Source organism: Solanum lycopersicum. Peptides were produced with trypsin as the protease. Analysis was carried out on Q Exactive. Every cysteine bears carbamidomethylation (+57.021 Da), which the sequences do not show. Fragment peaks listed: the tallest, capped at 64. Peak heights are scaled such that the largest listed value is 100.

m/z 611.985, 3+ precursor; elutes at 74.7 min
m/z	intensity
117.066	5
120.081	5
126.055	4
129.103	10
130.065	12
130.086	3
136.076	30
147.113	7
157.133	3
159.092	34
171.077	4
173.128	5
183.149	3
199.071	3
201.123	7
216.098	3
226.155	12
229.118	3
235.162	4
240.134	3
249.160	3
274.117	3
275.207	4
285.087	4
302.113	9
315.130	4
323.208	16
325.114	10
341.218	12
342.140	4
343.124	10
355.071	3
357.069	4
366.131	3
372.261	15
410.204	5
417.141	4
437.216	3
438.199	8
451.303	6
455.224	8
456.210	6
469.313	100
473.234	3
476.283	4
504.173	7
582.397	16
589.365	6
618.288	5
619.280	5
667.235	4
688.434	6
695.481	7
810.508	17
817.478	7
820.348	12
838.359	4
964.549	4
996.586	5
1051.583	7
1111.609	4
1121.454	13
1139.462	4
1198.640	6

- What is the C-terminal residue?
  Residue: lysine (K).

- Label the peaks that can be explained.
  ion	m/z
y1+	147.11
y2+	275.21
y3+	372.26
y4+	469.31
y4++	235.16
y5+	582.40
y6+	695.48
y7+	810.51
y8+	996.59
y9+	1111.61
y10+	1198.64
b2+	216.10
b5+	473.23
b8+	838.36
b10+	1139.46
y1-H2O+	129.10
y1-NH3+	130.09
y4-H2O+	451.30
b2-NH3+	199.07
b4-H2O+	342.14
b4-NH3+	343.12
b5-H2O+	455.22
b5-NH3+	456.21
b6-H2O+	618.29
b8-H2O+	820.35
b10-H2O+	1121.45
internal SL-CO	173.13
internal SL	201.12
internal PK	226.16
internal DI	229.12
internal DW-CO	274.12
internal DW	302.11
internal PPK	323.21
internal YSD	366.13
internal DWD	417.14
internal SDWD	504.17
immonium Y	136.08
immonium W	159.09

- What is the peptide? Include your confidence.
  - QSGSLYSDWDILPPKK, probability 99%

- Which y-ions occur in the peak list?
  y1, y2, y3, y4, y5, y6, y7, y8, y9 and y10.

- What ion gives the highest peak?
  The peak at m/z 469.313 comes from y4+, that is, the last 4 residues (PPKK), charge 1+.

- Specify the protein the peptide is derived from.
  Calreticulin (A0A3Q7ENN1), residues 200 to 215.